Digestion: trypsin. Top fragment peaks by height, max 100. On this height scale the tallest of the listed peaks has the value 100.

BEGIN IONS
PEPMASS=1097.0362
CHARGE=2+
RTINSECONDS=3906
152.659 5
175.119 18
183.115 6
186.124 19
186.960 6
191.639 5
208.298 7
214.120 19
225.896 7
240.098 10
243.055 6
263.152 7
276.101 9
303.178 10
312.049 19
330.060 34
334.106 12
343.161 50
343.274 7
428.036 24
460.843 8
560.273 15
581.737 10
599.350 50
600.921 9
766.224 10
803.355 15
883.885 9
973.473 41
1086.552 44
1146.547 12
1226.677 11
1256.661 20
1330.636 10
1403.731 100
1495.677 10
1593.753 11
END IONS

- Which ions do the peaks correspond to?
    1403.731 y12
  1086.552 y9
  973.473 y8
  1256.661 y11
  175.119 y1
  560.273 y4
  803.355 y6
  334.106 b3
  303.178 y2
  276.101 internal M[Oxidation]Q

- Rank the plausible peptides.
    GEM[Oxidation]QQTVFGILGINEQEQR (99%)

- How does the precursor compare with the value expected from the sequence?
  The theoretical m/z is 1097.0339, which gives an error of +2.1 ppm.

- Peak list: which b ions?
  b3.

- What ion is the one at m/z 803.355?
  Assignment for m/z 803.355: y6, i.e. the last 6 residues (NEQEQR), charge 1+.

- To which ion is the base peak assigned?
  Assignment for m/z 1403.731: y12, i.e. the last 12 residues (FGILGINEQEQR), charge 1+.